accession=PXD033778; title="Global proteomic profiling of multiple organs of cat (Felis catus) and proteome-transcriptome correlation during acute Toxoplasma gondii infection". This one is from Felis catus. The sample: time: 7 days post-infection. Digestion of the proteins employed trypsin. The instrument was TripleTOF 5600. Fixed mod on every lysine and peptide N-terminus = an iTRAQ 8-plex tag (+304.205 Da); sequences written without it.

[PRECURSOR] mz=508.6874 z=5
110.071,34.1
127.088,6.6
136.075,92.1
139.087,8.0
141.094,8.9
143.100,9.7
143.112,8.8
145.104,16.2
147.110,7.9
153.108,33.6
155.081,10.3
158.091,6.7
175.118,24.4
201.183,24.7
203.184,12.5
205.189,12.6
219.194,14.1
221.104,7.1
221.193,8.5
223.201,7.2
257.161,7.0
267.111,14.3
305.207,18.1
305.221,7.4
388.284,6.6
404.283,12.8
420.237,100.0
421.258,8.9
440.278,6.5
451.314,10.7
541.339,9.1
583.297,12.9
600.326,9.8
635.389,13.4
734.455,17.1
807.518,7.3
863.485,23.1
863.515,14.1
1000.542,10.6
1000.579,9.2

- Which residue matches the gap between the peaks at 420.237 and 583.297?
  Difference 163.060, in line with tyrosine (Y) (residue mass 163.063).

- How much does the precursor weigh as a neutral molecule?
  Mass (neutral) 2538.401 Da, computed as (m/z − 1.00728) × 5.

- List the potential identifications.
  DYQGPLKEHEVTIFVR, 99%

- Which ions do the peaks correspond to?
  [(175.118, "y1"), (421.258, "y3"), (635.389, "y5"), (734.455, "y6"), (863.485, "y7"), (1000.542, "y8"), (420.237, "b1"), (583.297, "b2"), (158.091, "y1-NH3"), (257.161, "y2-NH3"), (155.081, "internal GP"), (110.071, "imm. H"), (136.075, "imm. Y")]

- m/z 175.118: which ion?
  The ion observed at m/z 175.118 is y1. It represents the last residue (R), charge 1+.

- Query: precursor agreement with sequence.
  The calculated m/z comes out at 508.6884, for an error of -2.0 ppm.

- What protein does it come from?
  ATP-citrate synthase (ACLY, A0ABI8A244), residues 377 to 392.

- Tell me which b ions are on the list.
  b1 and b2.